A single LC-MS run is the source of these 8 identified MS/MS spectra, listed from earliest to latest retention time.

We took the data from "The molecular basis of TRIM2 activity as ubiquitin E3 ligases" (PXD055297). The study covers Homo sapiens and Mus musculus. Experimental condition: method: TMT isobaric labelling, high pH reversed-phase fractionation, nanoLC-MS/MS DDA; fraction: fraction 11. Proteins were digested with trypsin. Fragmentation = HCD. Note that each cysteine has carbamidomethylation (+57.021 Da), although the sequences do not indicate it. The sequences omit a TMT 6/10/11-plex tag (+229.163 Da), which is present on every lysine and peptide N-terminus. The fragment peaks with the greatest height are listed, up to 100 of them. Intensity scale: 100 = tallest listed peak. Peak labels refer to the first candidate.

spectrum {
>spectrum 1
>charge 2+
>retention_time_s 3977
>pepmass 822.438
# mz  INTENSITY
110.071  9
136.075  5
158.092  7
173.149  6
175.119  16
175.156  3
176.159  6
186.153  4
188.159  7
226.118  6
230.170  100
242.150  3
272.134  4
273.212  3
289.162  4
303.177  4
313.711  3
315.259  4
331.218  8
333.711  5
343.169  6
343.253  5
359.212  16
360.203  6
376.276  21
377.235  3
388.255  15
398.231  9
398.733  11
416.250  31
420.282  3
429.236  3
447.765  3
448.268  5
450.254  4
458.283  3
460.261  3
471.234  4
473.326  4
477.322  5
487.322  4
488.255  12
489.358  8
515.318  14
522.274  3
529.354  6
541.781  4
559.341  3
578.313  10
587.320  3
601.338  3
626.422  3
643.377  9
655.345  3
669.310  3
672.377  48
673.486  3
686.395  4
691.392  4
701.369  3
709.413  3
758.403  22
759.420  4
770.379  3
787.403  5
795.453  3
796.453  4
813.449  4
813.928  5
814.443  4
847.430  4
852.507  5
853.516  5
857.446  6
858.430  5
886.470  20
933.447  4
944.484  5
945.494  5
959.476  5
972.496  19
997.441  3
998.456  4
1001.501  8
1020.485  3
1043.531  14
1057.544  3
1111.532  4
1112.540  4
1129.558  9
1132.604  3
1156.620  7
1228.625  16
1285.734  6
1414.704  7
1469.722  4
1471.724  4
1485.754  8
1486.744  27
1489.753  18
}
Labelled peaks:
- 175.119: y1 +R
- 289.162: y3 +GG
- 360.203: y4 +A
- 488.255: y5 +Q
- 601.338: y6 +L
- 672.377: y7 +A
- 787.403: y8 +D
- 886.470: y9 +V
- 1001.501: y10 +D
- 1129.558: y11 +Q
- 1228.625: y12 +V
- 416.250: b1 +W
- 515.318: b2 +V
- 643.377: b3 +Q
- 758.403: b4 +D
- 972.496: b6 +VD
- 1043.531: b7 +A
- 1156.620: b8 +L
- 158.092: y1-NH3
- 272.134: y3-NH3
- 343.169: y4-NH3
- 471.234: y5-NH3
- 655.345: y7-NH3
- 770.379: y8-NH3
- 1112.540: y11-NH3
- 388.255: a1
- 487.322: a2
- 813.928: parent-NH3++
- 242.150: int. LQ
- 230.170: tag ion
Top candidate: WVQDVDALQAGGR
Assignment confidence: almost certain, 99%
Modifications: only the fixed ones; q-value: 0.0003; Order taken from the database: none

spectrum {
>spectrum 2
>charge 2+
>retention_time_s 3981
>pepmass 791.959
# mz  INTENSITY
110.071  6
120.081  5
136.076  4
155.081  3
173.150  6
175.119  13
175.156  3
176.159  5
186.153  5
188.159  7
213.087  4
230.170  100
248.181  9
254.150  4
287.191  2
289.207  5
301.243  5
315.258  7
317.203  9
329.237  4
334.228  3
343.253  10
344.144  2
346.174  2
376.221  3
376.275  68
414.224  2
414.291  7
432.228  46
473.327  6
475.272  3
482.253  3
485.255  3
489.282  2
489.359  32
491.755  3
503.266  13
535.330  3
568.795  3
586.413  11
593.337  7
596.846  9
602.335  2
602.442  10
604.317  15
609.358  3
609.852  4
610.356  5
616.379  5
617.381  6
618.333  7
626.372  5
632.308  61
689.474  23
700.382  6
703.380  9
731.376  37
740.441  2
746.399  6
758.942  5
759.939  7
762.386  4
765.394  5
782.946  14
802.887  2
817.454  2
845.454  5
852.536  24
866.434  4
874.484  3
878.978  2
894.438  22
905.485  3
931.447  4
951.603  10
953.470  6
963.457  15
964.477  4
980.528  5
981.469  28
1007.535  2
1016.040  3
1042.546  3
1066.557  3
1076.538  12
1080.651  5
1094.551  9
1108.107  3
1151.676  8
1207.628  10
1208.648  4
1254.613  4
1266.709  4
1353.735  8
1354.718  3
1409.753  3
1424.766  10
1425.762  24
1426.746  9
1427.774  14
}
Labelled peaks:
- 376.275: y1 +K
- 489.359: y2 +I
- 602.442: y3 +I
- 689.474: y4 +S
- 852.536: y5 +Y
- 951.603: y6 +V
- 1080.651: y7 +E
- 1151.676: y8 +A
- 1266.709: y9 +D
- 317.203: b1 +S
- 432.228: b2 +D
- 503.266: b3 +A
- 632.308: b4 +E
- 731.376: b5 +V
- 894.438: b6 +Y
- 981.469: b7 +S
- 1094.551: b8 +I
- 1207.628: b9 +I
- 485.255: b3-H2O
- 963.457: b7-H2O
- 1076.538: b8-H2O
- 289.207: a1
- 475.272: a3
- 703.380: a5
- 953.470: a7
- 1066.557: a8
- 782.946: parent-H2O++
- 136.076: imm Y
- 230.170: tag ion
Top candidate: SDAEVYSIIK
Assignment confidence: almost certain, 99%
Modifications: only the fixed ones; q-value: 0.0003; Order taken from the database: none

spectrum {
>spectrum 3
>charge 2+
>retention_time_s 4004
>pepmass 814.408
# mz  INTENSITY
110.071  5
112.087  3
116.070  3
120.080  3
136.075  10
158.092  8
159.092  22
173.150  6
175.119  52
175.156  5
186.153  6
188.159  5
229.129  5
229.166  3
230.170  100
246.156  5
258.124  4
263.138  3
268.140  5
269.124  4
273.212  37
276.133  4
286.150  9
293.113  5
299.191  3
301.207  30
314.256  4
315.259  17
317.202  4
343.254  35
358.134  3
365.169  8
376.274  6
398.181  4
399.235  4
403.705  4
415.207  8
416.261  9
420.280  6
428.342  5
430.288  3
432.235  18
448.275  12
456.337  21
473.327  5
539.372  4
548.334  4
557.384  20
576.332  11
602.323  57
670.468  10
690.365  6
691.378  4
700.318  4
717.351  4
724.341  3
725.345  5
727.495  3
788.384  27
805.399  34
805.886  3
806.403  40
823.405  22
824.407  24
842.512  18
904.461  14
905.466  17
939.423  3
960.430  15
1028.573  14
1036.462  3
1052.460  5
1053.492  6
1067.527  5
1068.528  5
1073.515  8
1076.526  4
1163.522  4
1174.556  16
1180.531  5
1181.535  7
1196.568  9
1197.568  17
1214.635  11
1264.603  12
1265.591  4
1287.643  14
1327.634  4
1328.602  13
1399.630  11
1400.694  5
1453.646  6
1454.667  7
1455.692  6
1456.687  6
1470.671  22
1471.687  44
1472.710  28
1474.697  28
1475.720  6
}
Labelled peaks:
- 175.119: y1 +R
- 246.156: y2 +A
- 432.235: y3 +W
- 724.341: y5 +YE
- 823.405: y6 +V
- 1052.460: y8 +ND
- 1180.531: y9 +Q
- 301.207: b1 +A
- 448.275: b2 +F
- 576.332: b3 +Q
- 690.365: b4 +N
- 805.399: b5 +D
- 904.461: b6 +V
- 1067.527: b7 +Y
- 1196.568: b8 +E
- 158.092: y1-NH3
- 229.129: y2-NH3
- 415.207: y3-NH3
- 1163.522: y9-NH3
- 788.384: b5-NH3
- 273.212: a1
- 420.280: a2
- 548.334: a3
- 805.886: parent-NH3++
- 358.134: int. QND
- 112.087: imm R-NH3
- 120.080: imm F
- 136.075: imm Y
- 159.092: imm W
- 230.170: tag ion
- 1068.528: b7 isotope
Top candidate: AFQNDVYEWAR
Assignment confidence: almost certain, 99%
Modifications: only the fixed ones; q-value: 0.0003; Order taken from the database: none

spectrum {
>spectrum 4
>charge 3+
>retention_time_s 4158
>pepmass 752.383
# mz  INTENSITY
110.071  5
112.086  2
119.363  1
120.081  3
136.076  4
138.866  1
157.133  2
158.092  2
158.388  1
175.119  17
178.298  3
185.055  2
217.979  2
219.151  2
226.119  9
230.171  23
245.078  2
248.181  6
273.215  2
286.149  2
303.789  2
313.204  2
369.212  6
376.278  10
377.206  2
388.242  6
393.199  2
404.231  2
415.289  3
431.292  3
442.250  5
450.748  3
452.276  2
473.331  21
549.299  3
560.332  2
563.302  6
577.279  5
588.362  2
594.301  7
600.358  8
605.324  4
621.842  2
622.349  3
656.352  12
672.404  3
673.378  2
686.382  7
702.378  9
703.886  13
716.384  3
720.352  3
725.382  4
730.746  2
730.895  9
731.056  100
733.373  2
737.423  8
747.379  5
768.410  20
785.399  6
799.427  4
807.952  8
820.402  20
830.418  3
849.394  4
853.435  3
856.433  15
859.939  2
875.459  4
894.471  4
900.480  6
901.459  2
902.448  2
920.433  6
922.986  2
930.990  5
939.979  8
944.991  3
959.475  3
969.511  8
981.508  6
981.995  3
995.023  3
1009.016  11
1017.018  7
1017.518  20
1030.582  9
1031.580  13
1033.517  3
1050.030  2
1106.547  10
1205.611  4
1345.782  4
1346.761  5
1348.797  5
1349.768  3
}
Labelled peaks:
- 175.119: y1 +R
- 404.231: y3 +TQ
- 594.301: y4 +W[+3.9949]
- 820.402: y6 +PE
- 703.886: y11++
- 768.410: y12++ +E
- 875.459: y14++ +VD
- 939.979: y15++ +E
- 377.206: b1 +M[+15.9949]
- 605.324: b3 +EV
- 720.352: b4 +D
- 849.394: b5 +E
- 920.433: b6 +A
- 1033.517: b7 +L
- 158.092: y1-NH3
- 577.279: y4-NH3
- 959.475: y7-NH3
- 1106.547: y8-NH3
- 1205.611: y9-NH3
- 656.352: b4-CH4SO
- 785.399: b5-CH4SO
- 856.433: b6-CH4SO
- 731.056: parent-CH4SO+++
- 112.086: imm R-NH3
- 120.081: imm F
- 230.171: tag ion
Top candidate: M[+15.9949]EVDEALVFRPEW[+3.9949]TQR
Assignment confidence: highly likely, 90%
Modifications: oxidation on M1 and oxidation to kynurenine on W13; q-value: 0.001; Order taken from the database: V8-R10, P11-E12, T14-Q15

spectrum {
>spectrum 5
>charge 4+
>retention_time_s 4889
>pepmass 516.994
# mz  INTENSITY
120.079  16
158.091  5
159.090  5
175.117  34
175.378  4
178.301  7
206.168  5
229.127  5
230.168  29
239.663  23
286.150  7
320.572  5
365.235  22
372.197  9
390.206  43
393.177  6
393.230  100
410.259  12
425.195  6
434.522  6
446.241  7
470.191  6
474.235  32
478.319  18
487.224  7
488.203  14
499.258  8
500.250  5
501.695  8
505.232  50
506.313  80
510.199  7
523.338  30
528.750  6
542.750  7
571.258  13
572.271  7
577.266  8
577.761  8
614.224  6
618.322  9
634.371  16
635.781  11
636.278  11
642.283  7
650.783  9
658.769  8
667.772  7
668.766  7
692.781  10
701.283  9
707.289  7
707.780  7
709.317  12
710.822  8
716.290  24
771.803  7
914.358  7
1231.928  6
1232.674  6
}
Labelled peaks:
- 175.117: y1 +R
- 390.206: y3 +SQ
- 505.232: y4 +D
- 510.199: y8++
- 716.290: y11++ +PWE
- 393.230: b1 +Y
- 506.313: b2 +I
- 634.371: b3 +Q
- 158.091: y1-NH3
- 286.150: y2-NH3
- 372.197: y3-H2O
- 487.224: y4-H2O
- 488.203: y4-NH3
- 914.358: y7-H2O
- 501.695: y8-NH3++
- 707.289: y11-H2O++
- 707.780: y11-NH3++
- 771.803: y12-NH3++
- 365.235: a1
- 478.319: a2
- 120.079: imm F
- 159.090: imm W
- 230.168: tag ion
Top candidate: YIQPWESEFIDSQR with a calcium ion in place of two protons (+37.947 Da); the site is not settled
Assignment confidence: highly likely, 90%

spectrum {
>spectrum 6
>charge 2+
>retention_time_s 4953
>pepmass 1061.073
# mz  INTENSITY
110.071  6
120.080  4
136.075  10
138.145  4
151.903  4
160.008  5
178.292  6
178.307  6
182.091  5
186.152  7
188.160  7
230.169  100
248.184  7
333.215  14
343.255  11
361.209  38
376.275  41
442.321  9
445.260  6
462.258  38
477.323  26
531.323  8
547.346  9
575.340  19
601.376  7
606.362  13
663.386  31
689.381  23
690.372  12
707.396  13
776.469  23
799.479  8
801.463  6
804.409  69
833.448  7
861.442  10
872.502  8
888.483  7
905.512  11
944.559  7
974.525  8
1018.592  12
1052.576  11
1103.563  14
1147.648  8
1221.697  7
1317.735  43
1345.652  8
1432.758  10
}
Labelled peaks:
- 376.275: y1 +K
- 477.323: y2 +T
- 606.362: y3 +E
- 663.386: y4 +G
- 776.469: y5 +I
- 905.512: y6 +E
- 1018.592: y7 +I
- 1147.648: y8 +E
- 1317.735: y10 +GL
- 1432.758: y11 +N[+0.9840]
- 361.209: b1 +M
- 462.258: b2 +T
- 575.340: b3 +I
- 689.381: b4 +N
- 804.409: b5 +N[+0.9840]
- 861.442: b6 +G
- 974.525: b7 +L
- 1103.563: b8 +E
- 888.483: y6-NH3
- 333.215: a1
- 547.346: a3
- 1052.576: parent-NH3++
- 230.169: tag ion
Top candidate: MTINN[+0.9840]GLEIEIGETK
Assignment confidence: highly likely, 90%
Modifications: deamidation on N5; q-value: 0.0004; Order taken from the database: none

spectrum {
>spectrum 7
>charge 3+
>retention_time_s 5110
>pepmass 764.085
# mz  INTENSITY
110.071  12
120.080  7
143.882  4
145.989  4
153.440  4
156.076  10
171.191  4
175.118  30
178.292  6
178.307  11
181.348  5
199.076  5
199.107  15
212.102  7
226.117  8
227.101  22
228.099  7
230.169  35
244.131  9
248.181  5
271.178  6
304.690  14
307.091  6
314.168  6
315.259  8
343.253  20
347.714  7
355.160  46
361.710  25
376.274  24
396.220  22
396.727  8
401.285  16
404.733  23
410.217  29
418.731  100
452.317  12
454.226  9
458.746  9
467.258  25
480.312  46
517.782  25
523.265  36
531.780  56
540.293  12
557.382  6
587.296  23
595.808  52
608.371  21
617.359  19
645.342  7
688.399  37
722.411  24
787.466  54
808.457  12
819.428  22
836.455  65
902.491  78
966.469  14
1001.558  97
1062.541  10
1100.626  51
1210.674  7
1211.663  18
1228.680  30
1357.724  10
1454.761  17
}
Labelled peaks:
- 175.118: y1 +R
- 401.285: y3 +LL
- 617.359: y5 +SE
- 688.399: y6 +A
- 787.466: y7 +V
- 902.491: y8 +D
- 1001.558: y9 +V
- 1100.626: y10 +V
- 1228.680: y11 +Q
- 1357.724: y12 +E
- 343.253: b1 +L
- 480.312: b2 +H
- 608.371: b3 +Q
- 304.690: b3++
- 722.411: b4 +N
- 361.710: b4++
- 836.455: b5 +N
- 418.731: b5++
- 467.258: b6++ +P
- 1062.541: b7 +E
- 531.780: b7++
- 595.808: b8++ +Q
- 645.342: b9++ +V
- 271.178: y2-NH3
- 1210.674: y11-H2O
- 1211.663: y11-NH3
- 819.428: b5-NH3
- 410.217: b5-NH3++
- 458.746: b6-NH3++
- 523.265: b7-NH3++
- 587.296: b8-NH3++
- 315.259: a1
- 452.317: a2
- 808.457: a5
- 199.107: int. PE-CO
- 212.102: int. NP
- 227.101: int. PE
- 314.168: int. VVD
- 355.160: int. PEQ
- 454.226: int. PEQV
- 110.071: imm H
- 230.169: tag ion
Top candidate: LHQNNPEQVVDVASELLR
Assignment confidence: almost certain, 99%
Modifications: only the fixed ones; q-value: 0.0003; Order taken from the database: S14-E15

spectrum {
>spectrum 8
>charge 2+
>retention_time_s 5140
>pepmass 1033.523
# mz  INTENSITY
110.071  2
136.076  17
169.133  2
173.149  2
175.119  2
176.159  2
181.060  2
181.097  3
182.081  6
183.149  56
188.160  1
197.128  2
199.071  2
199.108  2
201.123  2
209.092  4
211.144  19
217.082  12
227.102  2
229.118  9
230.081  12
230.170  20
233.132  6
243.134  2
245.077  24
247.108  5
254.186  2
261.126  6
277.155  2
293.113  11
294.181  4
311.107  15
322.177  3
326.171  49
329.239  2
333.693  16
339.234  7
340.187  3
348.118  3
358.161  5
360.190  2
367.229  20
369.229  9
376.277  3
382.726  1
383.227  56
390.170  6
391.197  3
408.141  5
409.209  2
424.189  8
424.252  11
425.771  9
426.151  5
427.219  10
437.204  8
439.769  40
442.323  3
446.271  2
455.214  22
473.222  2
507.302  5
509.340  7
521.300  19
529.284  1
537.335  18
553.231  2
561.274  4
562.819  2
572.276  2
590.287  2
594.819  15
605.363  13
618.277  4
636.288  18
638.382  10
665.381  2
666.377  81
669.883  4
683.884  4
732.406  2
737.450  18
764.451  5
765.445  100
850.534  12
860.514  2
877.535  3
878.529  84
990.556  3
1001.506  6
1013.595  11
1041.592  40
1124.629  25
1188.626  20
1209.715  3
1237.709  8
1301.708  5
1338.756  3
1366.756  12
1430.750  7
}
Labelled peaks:
- 182.081: y1 +Y
- 426.151: y3 +DE
- 636.288: y5 +PI
- 367.229: b1 +H
- 424.252: b2 +G
- 537.335: b3 +L
- 666.377: b4 +E
- 765.445: b5 +V
- 878.529: b6 +I
- 1041.592: b7 +Y
- 521.300: b7++
- 1188.626: b8 +M[+15.9949]
- 594.819: b8++
- 1301.708: b9 +I
- 1430.750: b10 +E
- 293.113: y2-H2O
- 408.141: y3-H2O
- 618.277: y5-H2O
- 860.514: b6-H2O
- 1124.629: b8-CH4SO
- 1237.709: b9-CH4SO
- 1366.756: b10-CH4SO
- 339.234: a1
- 509.340: a3
- 638.382: a4
- 737.450: a5
- 850.534: a6
- 1013.595: a7
- 183.149: int. PI-CO
- 199.108: int. EP-CO
- 201.123: int. EV-CO
- 209.092: int. EP-H2O
- 211.144: int. PI
- 217.082: int. DE-CO
- 227.102: int. EP
- 229.118: int. EV
- 233.132: int. M[+15.9949]I-CO
- 243.134: int. LE
- 245.077: int. DE
- 261.126: int. M[+15.9949]I
- 277.155: int. IY
- 311.107: int. YM[+15.9949]
- 322.177: int. IEP-H2O
- 326.171: int. PID
- 340.187: int. IEP
- 358.161: int. IDE
- 390.170: int. M[+15.9949]IE
- 424.189: int. IYM[+15.9949]
- 455.214: int. EPID
- 553.231: int. YM[+15.9949]IE
- 110.071: imm H
- 136.076: imm Y
- 230.170: tag ion
Top candidate: HGLEVIYM[+15.9949]IEPIDEY
Assignment confidence: almost certain, 99%
Modifications: oxidation on M8; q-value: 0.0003; Order taken from the database: P11-I12, D13-E14